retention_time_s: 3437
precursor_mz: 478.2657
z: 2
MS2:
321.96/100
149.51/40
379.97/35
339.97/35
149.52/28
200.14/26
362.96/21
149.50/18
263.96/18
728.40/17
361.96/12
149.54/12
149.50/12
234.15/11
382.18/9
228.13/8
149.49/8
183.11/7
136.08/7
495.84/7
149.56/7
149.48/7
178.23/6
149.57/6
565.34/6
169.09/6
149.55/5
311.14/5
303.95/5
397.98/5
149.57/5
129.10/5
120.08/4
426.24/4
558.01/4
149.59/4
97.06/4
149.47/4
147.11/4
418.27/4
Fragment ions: 147.11 -> y1+ +K, 234.15 -> y2+ +S, 418.27 -> y4+ +AL, 565.34 -> y5+ +F, 728.40 -> y6+ +Y, 228.13 -> b2+ +NL, 129.10 -> y1-H2O+, 200.14 -> a2+, 120.08 -> imm. F, 136.08 -> imm. Y
Best hit: NLYFALSK
Chance of being right: 0.70
Other candidates: NILSFFSK (0.25)
Observed mass: 954.517 Da

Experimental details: The sample derives from Plasmodium berghei ANKA. Experimental condition: strain: ANKA. Proteolysis: trypsin. Source instrument: Orbitrap Fusion Lumos.